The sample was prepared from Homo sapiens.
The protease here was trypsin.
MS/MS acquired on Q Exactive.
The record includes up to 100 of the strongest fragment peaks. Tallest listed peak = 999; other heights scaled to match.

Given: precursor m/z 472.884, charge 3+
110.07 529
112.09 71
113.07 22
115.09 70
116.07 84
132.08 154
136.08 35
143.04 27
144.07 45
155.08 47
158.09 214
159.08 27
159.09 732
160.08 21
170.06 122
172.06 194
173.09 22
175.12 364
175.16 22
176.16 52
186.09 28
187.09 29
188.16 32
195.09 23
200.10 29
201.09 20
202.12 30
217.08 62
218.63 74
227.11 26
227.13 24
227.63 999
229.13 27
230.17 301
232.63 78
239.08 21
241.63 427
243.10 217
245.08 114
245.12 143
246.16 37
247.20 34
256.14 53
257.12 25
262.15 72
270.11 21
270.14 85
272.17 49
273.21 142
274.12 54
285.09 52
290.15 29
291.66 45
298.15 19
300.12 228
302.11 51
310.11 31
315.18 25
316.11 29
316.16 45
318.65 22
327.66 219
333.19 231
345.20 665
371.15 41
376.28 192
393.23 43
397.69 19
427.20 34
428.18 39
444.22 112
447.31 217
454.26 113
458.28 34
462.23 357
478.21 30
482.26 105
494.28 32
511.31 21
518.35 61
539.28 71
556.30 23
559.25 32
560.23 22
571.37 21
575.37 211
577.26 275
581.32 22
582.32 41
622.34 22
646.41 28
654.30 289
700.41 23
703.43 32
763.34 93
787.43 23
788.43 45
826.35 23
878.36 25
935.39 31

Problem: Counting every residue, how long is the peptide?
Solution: The peptide is 10 residues long.

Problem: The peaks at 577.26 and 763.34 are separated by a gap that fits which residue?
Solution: The separation is 186.08, consistent with tryptophan (W) at residue mass 186.08.

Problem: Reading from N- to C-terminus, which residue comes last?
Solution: Arginine [R].

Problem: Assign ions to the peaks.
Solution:
ion	m/z
H immonium	110.07
R-NH3 immonium	112.09
y1-NH3	158.09
int AS	159.08
W immonium	159.09
int EA-CO	173.09
y1	175.12
int HG	195.09
int EA	201.09
int DE-CO	217.08
cleaved tag	230.17
b2-H2O^2+	232.63
b2^2+	241.63
int DE	245.08
y2-NH3	245.12
y2	262.15
b3^2+	270.14
int DW-CO	274.12
int DW	302.11
int HGD	310.11
y3-H2O	315.18
int DEA	316.11
y3-NH3	316.16
b4-H2O^2+	318.65
b4^2+	327.66
y3	333.19
b1	345.20
y4-H2O	444.22
a2	454.26
y4	462.23
b6^2+	478.21
b2	482.26
b3	539.28
y5-H2O	559.25
y5-NH3	560.23
y5	577.26
b4	654.30
y6	763.34
y7	878.36
y8	935.39

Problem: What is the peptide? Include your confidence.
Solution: [TMT6plex]-DHGDWDEASR
How sure: 0.99